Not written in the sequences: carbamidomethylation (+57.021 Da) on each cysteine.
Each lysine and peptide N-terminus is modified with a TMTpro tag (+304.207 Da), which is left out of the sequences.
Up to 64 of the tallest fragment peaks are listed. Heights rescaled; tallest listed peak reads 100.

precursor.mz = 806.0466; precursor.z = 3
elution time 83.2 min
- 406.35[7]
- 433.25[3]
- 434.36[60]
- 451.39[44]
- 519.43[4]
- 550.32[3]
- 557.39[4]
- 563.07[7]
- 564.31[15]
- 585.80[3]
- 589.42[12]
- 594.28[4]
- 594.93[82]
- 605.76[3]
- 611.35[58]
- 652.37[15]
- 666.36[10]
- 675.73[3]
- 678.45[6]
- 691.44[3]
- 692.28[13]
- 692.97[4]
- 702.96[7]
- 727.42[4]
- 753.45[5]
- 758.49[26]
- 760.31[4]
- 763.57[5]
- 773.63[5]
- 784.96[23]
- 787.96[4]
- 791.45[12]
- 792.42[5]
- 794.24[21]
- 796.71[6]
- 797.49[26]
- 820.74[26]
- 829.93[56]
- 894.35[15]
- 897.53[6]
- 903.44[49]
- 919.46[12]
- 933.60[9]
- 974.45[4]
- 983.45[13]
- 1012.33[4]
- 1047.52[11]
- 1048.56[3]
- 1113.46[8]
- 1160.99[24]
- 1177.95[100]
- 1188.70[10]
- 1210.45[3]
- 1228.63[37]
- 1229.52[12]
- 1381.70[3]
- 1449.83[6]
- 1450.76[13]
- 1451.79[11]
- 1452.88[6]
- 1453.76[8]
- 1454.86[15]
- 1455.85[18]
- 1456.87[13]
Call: DVFSGSDTDPDM[Oxidation]AFCK (99%)
Modifications: oxidation on M12 | Calculated mass: 2415.1220 Da | Neutral mass: 2415.118 Da
Ion assignments: 434.36 (y1-NH3); 451.39 (y1); 519.43 (b2); 557.39 (b8^2); 594.93 (y7^2); 611.35 (y2); 652.37 (y8^2); 666.36 (b3); 702.96 (y9^2); 753.45 (b4); 758.49 (y3); 760.31 (y10^2); 794.24 (b12^2); 829.93 (b13^2); 894.35 (b14-H2O^2); 897.53 (b6); 903.44 (b14^2); 974.45 (b15-H2O^2); 983.45 (b15^2); 1113.46 (b8); 1188.70 (y7); 1228.63 (b9); 1229.52 (b9+i)

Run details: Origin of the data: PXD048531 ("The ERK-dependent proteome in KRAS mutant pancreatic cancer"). Sample origin: Homo sapiens. Experimental condition: material: cultured cells; health: pancreatic ductal adenocarcinoma (KRAS mutant); extract: total peptides (global proteome); multiplexed conditions: SCH772984 1 uM vs vehicle (DMSO), 1 h and 24 h; fraction: 16. The peptides result from digestion with trypsin. MS/MS on Orbitrap Fusion Lumos, fragmentation by CID. Fragment masses are of low resolution, good to about 0.5 m/z.